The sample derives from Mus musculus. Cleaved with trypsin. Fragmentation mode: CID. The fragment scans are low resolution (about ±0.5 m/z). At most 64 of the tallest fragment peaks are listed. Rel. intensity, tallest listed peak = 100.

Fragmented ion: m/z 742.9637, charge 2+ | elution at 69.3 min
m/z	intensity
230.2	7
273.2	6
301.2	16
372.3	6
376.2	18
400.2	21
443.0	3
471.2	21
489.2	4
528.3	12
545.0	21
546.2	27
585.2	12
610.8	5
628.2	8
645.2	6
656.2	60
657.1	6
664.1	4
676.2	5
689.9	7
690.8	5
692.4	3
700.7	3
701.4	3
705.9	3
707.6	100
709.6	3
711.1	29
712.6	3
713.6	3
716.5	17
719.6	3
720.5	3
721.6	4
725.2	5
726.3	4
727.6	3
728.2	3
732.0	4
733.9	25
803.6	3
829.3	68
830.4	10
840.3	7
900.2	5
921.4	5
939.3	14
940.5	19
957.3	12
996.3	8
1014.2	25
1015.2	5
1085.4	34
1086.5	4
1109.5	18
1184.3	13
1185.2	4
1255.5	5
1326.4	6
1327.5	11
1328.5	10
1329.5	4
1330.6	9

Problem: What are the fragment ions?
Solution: 829.3 -> y6 | 656.2 -> b6 | 1085.4 -> y10 | 546.2 -> y3 | 1014.2 -> y9 | 733.9 -> p-18(2+) | 471.2 -> b3 or y2-18 | 400.2 -> b2 | 376.2 -> y1 | 1109.5 -> b11 | 301.2 -> b1 | 939.3 -> b9 | 1184.3 -> y11 | 585.2 -> b5 | 957.3 -> y8 | 528.3 -> b4 or y3-18 | 830.4 -> y6 M+1 | 840.3 -> b8 | 372.3 -> a2 | 645.2 -> y4 | 657.1 -> b6 M+1 | 273.2 -> a1 | 921.4 -> b9-18 | 1015.2 -> y9 M+1 | 900.2 -> y7 | 1086.5 -> y10 M+1 | 1185.2 -> y11 M+1 | 489.2 -> y2 | 443.0 -> a3

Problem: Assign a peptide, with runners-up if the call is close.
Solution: (+229.16)-AVAGGAPSVGIK(+229.16) (99%)

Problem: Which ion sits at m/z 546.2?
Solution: m/z 546.2 is identified as y3, representing the last 3 residues (GIK), charge 1+.

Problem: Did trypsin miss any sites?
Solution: Zero.